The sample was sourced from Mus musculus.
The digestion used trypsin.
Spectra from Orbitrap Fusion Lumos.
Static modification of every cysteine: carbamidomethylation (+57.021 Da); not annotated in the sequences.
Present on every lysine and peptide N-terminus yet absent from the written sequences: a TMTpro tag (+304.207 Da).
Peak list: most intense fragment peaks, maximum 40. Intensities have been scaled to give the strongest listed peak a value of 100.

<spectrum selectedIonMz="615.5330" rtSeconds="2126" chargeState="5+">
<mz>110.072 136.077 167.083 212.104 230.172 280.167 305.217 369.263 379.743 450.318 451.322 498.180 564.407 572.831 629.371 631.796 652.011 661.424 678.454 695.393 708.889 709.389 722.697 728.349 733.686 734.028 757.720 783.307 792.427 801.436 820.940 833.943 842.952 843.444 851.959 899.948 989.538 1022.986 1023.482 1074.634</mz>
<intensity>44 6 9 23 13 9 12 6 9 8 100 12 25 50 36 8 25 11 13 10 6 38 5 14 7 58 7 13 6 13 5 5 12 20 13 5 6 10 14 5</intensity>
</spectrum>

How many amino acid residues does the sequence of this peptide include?
Its length is 18 residues.

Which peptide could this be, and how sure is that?
1. KYEDICPSTHNMDVPNIK, probability 99%

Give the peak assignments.
y1 at 451.32 | b13+++ at 734.03 | b4++ at 572.83 | imm(H) at 110.07 | b6++ at 709.39 | b5++ at 629.37 | y2 at 564.41 | b11+++ at 652.01 | internal PN at 212.10 | b9-NH3++ at 843.44 | b9++ at 851.96 | y3 at 678.45 | b8++ at 801.44 | b9-H2O++ at 842.95 | internal HNMD at 498.18 | whole tag at 305.22 | y3-NH3 at 661.42 | y4-NH3++ at 379.74 | imm(Y) at 136.08 | b1++ at 369.26 | b8-H2O++ at 792.43 | y13-H2O++ at 899.95